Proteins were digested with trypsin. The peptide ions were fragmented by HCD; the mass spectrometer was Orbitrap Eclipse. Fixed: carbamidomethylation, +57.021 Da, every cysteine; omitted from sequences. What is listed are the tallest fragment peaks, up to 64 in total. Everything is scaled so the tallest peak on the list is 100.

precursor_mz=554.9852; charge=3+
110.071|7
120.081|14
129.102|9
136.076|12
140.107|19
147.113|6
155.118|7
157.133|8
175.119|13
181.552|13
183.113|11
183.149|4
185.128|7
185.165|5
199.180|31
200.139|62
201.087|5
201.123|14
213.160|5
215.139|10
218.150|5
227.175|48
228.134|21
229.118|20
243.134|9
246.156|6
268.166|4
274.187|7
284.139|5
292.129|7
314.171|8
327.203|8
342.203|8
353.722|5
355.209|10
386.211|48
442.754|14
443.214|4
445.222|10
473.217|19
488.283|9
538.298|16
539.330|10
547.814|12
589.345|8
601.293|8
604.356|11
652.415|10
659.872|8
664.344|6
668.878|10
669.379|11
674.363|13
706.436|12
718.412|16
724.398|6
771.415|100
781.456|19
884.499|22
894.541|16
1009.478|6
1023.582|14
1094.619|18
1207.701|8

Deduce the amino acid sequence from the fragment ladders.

Precursor m/z 554.9852, charge 3+, neutral mass 1661.934 Da.

From the C-terminus, the y series, with water plus one proton (19.018) as its origin:
y1 147.113: +128.095 = K
y2 218.150: +71.037 = A
y3 355.209: +137.059 = H
y(n) 539.330: +184.121 = a gap (could be A + L/I, in either order)
y(n) 652.415: +113.085 = L/I
y(n) 781.456: +129.041 = E
y(n) 894.541: +113.085 = L/I
y(n) 1023.582: +129.041 = E
y(n) 1094.619: +71.037 = A
y(n) 1207.701: +113.082 = L/I
Gap from the last y ion to MH+: 455.24 = an unassigned stretch

In the b series, reading runs from the N-terminus and begins at a proton (1.007):
b2 228.134: +227.127 = a gap (could be A + R, or L/I + N, or Q + V, in either order)
b3 327.203: +99.069 = V

Joining the ladders at b 327.203 and y 1207.701: 129.04 = E

Sequence with mass gaps: <gap 227.127>VELAELEL<gap 184.121>HAK. Each L may be isoleucine.

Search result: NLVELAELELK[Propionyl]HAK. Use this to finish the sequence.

Gap 227.127 -> NL (227.127)
Gap 184.121 -> K[Propionyl] (184.121)
Total: 1661.935 Da calculated, 1661.934 Da from the precursor.

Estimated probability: 90%
Labelled peaks: 147.113 = y1; 218.150 = y2; 355.209 = y3; 539.330 = y4; 652.415 = y5; 781.456 = y6; 894.541 = y7; 1023.582 = y8; 1094.619 = y9; 547.814 = y9++; 1207.701 = y10; 604.356 = y10++; 668.878 = y11++; 718.412 = y12++; 228.134 = b2; 327.203 = b3; 129.102 = y1-H2O; 201.123 = y2-NH3; 659.872 = y11-H2O++; 200.139 = a2; 314.171 = int ELA; 342.203 = int LVE; 443.214 = int ELAE; 110.071 = imm(H); 669.379 = y11++ isotope